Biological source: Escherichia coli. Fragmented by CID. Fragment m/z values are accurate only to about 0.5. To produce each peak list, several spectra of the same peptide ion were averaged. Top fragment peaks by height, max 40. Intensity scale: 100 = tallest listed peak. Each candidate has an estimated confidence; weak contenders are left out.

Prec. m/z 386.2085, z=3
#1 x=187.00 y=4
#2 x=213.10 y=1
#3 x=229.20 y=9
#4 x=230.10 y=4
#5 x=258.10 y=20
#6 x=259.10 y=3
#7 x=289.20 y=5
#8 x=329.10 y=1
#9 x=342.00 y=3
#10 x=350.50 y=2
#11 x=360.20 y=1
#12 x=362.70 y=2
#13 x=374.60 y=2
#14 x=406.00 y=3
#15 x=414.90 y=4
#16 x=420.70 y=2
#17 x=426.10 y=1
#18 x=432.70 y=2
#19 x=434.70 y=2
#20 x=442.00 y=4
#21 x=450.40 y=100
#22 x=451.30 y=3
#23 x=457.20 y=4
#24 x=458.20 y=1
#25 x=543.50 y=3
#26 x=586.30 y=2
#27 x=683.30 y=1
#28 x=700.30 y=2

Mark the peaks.
289.20 is y3; 457.20 is y5; 229.20 is y5^2; 414.90 is y8^2; 450.40 is y9^2; 543.50 is y10^2; 258.10 is b2; 329.10 is b3; 586.30 is b5; 700.30 is b6; 434.70 is b8^2

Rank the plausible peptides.
1. AWAEKNPAAAK, probability 99%

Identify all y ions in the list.
y3, y5, y8, y9 and y10.

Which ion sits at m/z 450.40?
Peak m/z 450.40 -> y9^2: the last 9 residues (AEKNPAAAK), charge 2+.

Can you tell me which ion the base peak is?
At m/z 450.40 the ion is y9^2, which denotes the last 9 residues (AEKNPAAAK), charge 2+.

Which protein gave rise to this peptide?
Glycine betaine/proline betaine-binding periplasmic protein (proX, P0AFM2), residues 264 to 274.